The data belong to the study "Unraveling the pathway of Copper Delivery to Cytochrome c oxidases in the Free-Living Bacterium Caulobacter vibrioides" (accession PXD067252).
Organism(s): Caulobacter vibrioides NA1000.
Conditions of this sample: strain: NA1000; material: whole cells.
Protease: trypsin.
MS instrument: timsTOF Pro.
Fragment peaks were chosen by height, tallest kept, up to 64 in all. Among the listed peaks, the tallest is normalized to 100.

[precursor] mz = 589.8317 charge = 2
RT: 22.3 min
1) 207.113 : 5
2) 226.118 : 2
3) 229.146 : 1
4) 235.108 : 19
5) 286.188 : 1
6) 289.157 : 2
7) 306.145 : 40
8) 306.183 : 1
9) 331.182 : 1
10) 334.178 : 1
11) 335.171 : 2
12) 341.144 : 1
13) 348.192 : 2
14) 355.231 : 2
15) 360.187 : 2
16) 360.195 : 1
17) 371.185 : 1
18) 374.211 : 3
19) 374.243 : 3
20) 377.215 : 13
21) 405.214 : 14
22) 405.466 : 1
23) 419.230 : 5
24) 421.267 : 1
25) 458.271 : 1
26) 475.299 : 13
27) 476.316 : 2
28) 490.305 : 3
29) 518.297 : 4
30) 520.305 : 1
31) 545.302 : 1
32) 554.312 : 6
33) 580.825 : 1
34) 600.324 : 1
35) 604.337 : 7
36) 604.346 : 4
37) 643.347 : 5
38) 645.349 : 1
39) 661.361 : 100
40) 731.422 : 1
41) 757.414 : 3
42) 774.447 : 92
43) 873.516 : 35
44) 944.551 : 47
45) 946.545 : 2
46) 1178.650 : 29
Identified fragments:
| m/z | ion |
|---|---|
| 207.113 | a2 |
| 235.108 | b2 |
| 286.188 | y2-NH3 |
| 306.145 | b3 |
| 331.182 | y6^2+ |
| 334.178 | internal YAV |
| 377.215 | a4 |
| 405.214 | b4 |
| 458.271 | y4-NH3 |
| 475.299 | y4 |
| 490.305 | a5 |
| 518.297 | b5 |
| 545.302 | y10-H2O^2+ |
| 554.312 | y10^2+ |
| 580.825 | precursor-H2O^2+ |
| 604.337 | y5 |
| 643.347 | y6-H2O |
| 661.361 | y6 |
| 757.414 | y7-NH3 |
| 774.447 | y7 |
| 873.516 | y8 |
| 944.551 | y9 |
| 1178.650 | precursor |
Peptide matches:
- AYAVLGETAKR | firm, 99%
Modified residues: none | Chemical formula: C52H87N15O16 | Monoisotopic mass: 1177.6455 Da | Precursor error: +2.8 ppm | Share of listed intensity explained: 91% | Bonds covered: 7 of 10 | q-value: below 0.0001 | Species: Caulobacter vibrioides | Observed mass: 1177.649 Da | Order not fixed by the main ion series: T8-R11